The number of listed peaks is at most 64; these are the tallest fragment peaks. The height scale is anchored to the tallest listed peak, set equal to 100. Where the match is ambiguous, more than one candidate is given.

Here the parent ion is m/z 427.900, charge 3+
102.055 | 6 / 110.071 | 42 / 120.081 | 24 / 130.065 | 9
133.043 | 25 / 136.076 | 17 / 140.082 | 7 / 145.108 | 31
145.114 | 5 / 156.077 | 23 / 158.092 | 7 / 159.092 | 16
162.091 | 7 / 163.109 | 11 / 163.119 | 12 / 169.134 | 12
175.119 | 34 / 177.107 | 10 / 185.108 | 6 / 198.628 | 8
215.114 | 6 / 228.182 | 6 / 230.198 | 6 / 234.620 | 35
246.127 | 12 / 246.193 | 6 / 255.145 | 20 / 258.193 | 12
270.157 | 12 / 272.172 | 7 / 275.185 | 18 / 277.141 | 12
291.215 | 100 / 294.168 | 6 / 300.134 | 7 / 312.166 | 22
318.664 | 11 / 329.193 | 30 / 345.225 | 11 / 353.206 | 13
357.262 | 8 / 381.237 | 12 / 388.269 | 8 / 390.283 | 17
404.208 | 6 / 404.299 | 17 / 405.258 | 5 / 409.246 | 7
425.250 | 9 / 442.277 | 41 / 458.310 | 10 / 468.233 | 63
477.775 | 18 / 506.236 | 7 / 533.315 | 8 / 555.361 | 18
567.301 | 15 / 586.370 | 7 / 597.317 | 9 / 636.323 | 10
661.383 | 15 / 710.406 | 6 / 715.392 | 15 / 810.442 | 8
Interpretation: (+144.10)-AHDVC(+57.02)LLGPR, 99%
Mods: an iTRAQ 4-plex tag on the N-terminus and carbamidomethylation on C5
Chemical formula: C52[13C]3H92N17[15N]O15S
Monoisotopic mass: 1280.6781 Da
Explained intensity: 44%
Backbone bonds with an ion: 8 of 9
Protein: Gamma-interferon-inducible lysosomal thiol reductase (Ifi30, Q9ESY9)
Species: Mus musculus
Peak identities: 110.071 Imm-H, 133.043 Imm-C(cam), 145.108 whole tag, 158.092 y1-NH3+, 175.119 y1+, 177.107 b2++, 234.620 b3++, 255.145 y2-NH3+, 272.172 y2+, 312.166 y3-NH3+, 329.193 y3+, 353.206 b2+, 425.250 y4-NH3+, 442.277 y4+, 468.233 b3+, 555.361 y5+, 567.301 b4+, 715.392 y6+

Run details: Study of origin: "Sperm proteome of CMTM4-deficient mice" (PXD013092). Source species: Mus musculus. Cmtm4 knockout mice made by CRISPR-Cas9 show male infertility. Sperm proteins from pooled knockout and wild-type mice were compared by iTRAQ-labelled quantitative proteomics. Conditions of this sample: material: sperm; itraq mix: Cmtm4 knockout and wild type. Enzyme: trypsin. MS used: Q Exactive.